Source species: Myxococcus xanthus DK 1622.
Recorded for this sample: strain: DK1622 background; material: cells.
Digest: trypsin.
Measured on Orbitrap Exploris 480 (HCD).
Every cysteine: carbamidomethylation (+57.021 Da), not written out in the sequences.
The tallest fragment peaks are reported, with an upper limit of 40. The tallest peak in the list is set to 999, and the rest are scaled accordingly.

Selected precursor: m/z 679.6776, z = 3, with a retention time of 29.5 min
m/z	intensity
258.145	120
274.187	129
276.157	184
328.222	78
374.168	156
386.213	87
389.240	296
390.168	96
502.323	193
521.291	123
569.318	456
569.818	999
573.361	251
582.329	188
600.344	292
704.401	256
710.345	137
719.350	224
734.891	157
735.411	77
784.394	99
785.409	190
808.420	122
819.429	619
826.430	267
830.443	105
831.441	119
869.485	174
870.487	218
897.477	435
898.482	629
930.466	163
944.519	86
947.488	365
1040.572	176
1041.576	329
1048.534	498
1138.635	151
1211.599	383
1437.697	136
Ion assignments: 276.157 -> y2+; 389.240 -> y3+; 502.323 -> y4+; 573.361 -> y5+; 704.401 -> y6+; 819.429 -> y7+; 947.488 -> y8+; 1048.534 -> y9+; 1211.599 -> y10+; 1437.697 -> y12+; 719.350 -> y12++; 328.222 -> b3+; 826.430 -> b8+; 258.145 -> y2-H2O+; 930.466 -> y8-NH3+; 710.345 -> y12-H2O++; 582.329 -> b6-H2O+; 808.420 -> b8-H2O+; 374.168 -> int. TTGN; 390.168 -> int. PEY
Shortlist:
* LLTTGNPEYTQDMALLEK, almost certain, 99%
PTMs: none
Chemical formula: C89H145N21O31S
Theoretical neutral mass: 2036.0136 Da
Explained intensity: 48%
Source protein: Biotin synthase (bioB, Q1DCV9)
Position in protein: 317-334
Species: Myxococcus xanthus
Precursor neutral mass: 2036.011 Da
Order taken from the database: L1-T3, T4-N6, P7-E8, E17-K18
Probably co-isolated: VEGRPSASLPPLDLDALQR, 3+, precursor 678.71. Ions: 784.394 -> b8+; 830.443 -> y7+; 897.477 -> b9+; 1040.572 -> y9+